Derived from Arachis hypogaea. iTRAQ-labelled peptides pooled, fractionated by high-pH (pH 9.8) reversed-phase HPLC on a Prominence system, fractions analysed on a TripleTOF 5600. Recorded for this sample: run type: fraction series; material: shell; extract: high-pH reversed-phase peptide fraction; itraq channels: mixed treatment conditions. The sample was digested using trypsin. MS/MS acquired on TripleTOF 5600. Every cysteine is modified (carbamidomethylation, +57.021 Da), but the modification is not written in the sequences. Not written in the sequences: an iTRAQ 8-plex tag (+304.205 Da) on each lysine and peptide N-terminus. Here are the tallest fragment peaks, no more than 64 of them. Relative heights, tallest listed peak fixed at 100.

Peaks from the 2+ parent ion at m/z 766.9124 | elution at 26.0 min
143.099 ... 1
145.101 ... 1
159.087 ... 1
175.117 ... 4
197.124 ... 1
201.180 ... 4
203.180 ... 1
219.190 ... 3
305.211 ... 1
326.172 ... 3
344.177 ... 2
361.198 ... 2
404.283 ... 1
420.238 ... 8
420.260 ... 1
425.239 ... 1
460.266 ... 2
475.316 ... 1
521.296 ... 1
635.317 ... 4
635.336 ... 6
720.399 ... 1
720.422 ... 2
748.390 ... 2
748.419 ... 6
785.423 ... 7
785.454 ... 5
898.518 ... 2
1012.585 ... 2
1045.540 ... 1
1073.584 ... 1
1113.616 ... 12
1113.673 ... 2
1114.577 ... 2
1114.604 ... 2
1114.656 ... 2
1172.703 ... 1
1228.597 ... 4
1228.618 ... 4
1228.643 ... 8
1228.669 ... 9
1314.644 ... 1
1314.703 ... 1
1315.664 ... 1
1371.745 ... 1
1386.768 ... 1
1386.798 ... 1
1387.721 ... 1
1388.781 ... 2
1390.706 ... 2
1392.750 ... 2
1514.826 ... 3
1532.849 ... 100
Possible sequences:
1. DTNIPVEVWR, 99%
Modifications: only the fixed ones; Elemental formula: C62[13C]7H109N18[15N]O20; Calculated monoisotopic mass: 1531.8301 Da; Error: -13.0 ppm; Cleavages seen: 7 of 9; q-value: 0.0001; Precursor neutral mass: 1531.810 Da; Residues whose order the peaks leave open: P5-E7
Peaks accounted for:
175.117: y1
326.172: int(PVE)
344.177: y2-NH3
361.198: y2
420.238: b1
425.239: int(PVEV)
460.266: y3
521.296: b2
635.336: b3
720.422: a4
748.419: b4
785.423: y6
898.518: y7
1073.584: b7
1113.616: y9
1532.849: p